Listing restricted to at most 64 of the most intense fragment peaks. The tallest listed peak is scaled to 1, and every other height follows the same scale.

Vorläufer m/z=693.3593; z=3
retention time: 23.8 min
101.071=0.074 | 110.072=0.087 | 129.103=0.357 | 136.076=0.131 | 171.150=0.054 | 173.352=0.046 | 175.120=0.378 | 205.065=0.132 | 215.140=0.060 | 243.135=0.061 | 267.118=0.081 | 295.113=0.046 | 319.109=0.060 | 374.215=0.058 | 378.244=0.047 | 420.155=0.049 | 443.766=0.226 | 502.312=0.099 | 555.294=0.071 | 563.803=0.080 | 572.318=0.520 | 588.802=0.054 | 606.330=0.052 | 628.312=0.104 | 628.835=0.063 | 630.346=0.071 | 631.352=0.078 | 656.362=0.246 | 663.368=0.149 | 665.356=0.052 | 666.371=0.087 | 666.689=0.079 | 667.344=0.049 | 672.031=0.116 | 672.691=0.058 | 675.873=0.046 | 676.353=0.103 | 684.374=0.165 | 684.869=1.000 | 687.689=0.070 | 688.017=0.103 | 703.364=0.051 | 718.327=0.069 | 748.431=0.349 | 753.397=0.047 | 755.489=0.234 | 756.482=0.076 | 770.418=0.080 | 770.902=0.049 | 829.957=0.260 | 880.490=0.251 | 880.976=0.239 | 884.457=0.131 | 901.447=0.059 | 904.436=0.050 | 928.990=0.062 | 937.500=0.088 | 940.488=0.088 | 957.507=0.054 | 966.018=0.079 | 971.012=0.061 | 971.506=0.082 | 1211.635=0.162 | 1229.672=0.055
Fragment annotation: 175.120 is y1 +R, 755.489 is y6, 378.244 is y6^2, 656.362 is y11^2, 748.431 is y13^2 +IA, 829.957 is y14^2 +Y, 880.490 is y15^2 +T, 937.500 is y16^2 +N, 966.018 is y17^2 +G, 205.065 is b2 +M[Oxidation]G, 319.109 is b3 +N, 420.155 is b4 +T, 928.990 is y16-17^2, 957.507 is y17-17^2, 687.689 is prec-17^3, 136.076 is immonium Y
Interpretation: M[Oxidation]GNTYIAPGRMDPEKIIR
Chance of being right: 0.90
Mods: oxidation on M1 | Precursor mass error: +5.4 ppm | Bond coverage: 8 of 17 | Protein match: TldD protein (SAMN02745219_01738, A0A1M6GHM3) | Residues: 345-362 | Residues the ladder does not order: I6-A7, P8-D12, P13-I17

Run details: The sample analysed here came from Desulfofundulus sp. TPOSR. Cell pellets sonicated in Tris-HCl, reduced (DTT), denatured (urea), alkylated (acrylamide), protein aggregation capture on magnetic beads, trypsin digestion, C8 cleanup; nanoLC C18 50 min gradient, Orbitrap Exploris 480 MS/MS, label-free quantification. Experimental condition: strain: TPOSR (DSM 110707); genome: GCF_011393055.1; material: cells; treatment: lactate (20 mM) as electron donor; time: mid-exponential phase. Digestion enzyme: trypsin. Acquisition: HCD on Orbitrap Exploris 480.